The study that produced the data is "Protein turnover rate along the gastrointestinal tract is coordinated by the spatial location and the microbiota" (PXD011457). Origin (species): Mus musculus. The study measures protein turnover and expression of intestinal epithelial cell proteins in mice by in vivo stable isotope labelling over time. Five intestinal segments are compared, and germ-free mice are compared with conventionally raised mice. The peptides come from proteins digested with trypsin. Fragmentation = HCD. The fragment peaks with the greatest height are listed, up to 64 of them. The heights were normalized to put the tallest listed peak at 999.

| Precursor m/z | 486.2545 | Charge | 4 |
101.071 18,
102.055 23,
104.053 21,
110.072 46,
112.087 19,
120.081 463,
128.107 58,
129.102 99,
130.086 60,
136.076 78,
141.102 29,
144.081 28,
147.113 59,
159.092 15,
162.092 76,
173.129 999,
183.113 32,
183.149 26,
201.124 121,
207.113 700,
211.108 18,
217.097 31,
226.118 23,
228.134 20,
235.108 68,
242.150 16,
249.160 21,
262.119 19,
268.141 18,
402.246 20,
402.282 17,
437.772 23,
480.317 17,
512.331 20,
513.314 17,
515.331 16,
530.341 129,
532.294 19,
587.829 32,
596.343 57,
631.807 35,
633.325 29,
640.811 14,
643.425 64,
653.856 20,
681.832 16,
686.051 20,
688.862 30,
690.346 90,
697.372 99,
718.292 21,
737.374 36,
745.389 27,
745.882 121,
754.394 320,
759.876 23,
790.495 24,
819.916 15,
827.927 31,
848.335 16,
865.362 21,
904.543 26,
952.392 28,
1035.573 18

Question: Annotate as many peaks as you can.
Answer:
Imm-Q 101.071
Imm-M 104.053
Imm-R-NH3 112.087
Imm-F 120.081
y1-H2O 129.102
y1-NH3 130.086
y1 147.113
a2 173.129
b2-H2O 183.113
b2 201.124
int SF-CO 207.113
int SF-H2O 217.097
int SF 235.108
int LQ 242.150
int FN 262.119
y3 402.282
y4-H2O 512.331
y4-NH3 513.314
y4 530.341
y9-NH3^2 587.829
y9^2 596.343
y5 643.425
y10^2 653.856
y11-NH3^2 688.862
y11^2 697.372
y12-H2O^2 745.389
y12-NH3^2 745.882
y12^2 754.394
y6 790.495
y13^2 827.927
y7 904.543
y8 1035.573

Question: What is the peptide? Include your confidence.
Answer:
* SLSFNSDRMNFLQRVK (99%)

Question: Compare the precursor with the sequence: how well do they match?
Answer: Against the calculated m/z of 486.2545, the error is -0.1 ppm.

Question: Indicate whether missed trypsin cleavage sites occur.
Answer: 2 left uncut: after R8 and R14.